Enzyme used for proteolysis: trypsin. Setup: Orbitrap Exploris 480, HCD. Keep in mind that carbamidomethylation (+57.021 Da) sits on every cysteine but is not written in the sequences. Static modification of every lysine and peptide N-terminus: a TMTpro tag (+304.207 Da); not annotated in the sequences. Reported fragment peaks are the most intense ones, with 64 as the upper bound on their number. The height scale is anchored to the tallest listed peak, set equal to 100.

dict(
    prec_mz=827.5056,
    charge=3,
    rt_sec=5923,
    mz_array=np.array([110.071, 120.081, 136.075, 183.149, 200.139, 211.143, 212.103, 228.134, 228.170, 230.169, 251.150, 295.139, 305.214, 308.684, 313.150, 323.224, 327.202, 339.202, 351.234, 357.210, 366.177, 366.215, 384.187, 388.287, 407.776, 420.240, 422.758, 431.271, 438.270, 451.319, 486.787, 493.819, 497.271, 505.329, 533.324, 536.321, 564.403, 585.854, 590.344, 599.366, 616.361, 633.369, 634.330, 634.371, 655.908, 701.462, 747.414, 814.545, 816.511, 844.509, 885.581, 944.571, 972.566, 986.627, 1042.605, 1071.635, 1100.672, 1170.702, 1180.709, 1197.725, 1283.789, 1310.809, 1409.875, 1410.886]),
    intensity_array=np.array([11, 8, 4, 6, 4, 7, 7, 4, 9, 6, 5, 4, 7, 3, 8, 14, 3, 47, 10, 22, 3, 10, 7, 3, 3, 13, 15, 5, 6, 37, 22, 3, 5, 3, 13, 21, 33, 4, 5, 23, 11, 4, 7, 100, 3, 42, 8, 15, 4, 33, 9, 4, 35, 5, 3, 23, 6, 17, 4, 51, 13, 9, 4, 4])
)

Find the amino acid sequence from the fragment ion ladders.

Precursor (3+) at m/z 827.5056: neutral mass 2479.495 Da.

Stepping through the y ions from the C-terminus, beginning from water plus a proton (19.018):
y1 451.319: +432.301 = K(+304.21)
y2 564.403: +113.084 = L/I
y3 701.462: +137.059 = H
y4 814.545: +113.083 = L/I
y5 885.581: +71.036 = A
y6 986.627: +101.046 = T
y7 1100.672: +114.045 = N
y8 1197.725: +97.053 = P
y9 1310.809: +113.084 = L/I
y10 1409.875: +99.066 = V
Step from the final y ion to the whole peptide (MH+): 1070.63 = a gap (residues unknown)

Reading from the N-terminal end, the b series starts at a proton (1.007):
b1 420.240: +419.233 = D with the terminal +304.21
b2 533.324: +113.084 = L/I
b3 634.371: +101.047 = T
b5 844.509: +210.138 = maybe L/I + P; order not shown
b6 972.566: +128.057 = Q
b7 1071.635: +99.069 = V
b8 1170.702: +99.067 = V
b9 1283.789: +113.087 = L/I

Combined: DLT<210.138>QVVLPNTALHLK. These steps give only the mass of each gap. Any L could be I.

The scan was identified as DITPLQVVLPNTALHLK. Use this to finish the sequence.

- PL: calculated 210.137, observed 210.138
Total: 2479.502 Da calculated, 2479.495 Da from the precursor.

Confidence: 99%
Interpreted peaks: 110.07 imm(H), 183.15 internal PL-CO, 200.14 internal QV-CO, 211.14 internal PL, 212.10 internal PN, 228.13 internal QV, 251.15 internal LH, 295.14 internal PNT-H2O, 305.21 intact tag, 313.15 internal PNT, 327.20 internal QVV, 339.20 internal PLQ, 351.23 y3++, 384.19 internal PNTA, 407.78 y4++, 420.24 b1, 438.27 internal PLQV, 451.32 y1, 493.82 y6++, 497.27 internal PNTAL, 505.33 a2, 533.32 b2, 564.40 y2, 599.37 y8++, 616.36 b3-H2O, 634.33 internal PNTALH, 634.37 b3, 655.91 y9++, 701.46 y3, 814.55 y4, 816.51 a5, 844.51 b5, 885.58 y5, 944.57 a6, 972.57 b6, 986.63 y6, 1071.64 b7, 1100.67 y7, 1170.70 b8, 1180.71 y8-NH3, 1197.73 y8, 1283.79 b9, 1310.81 y9, 1409.88 y10, 1410.89 y10 iso1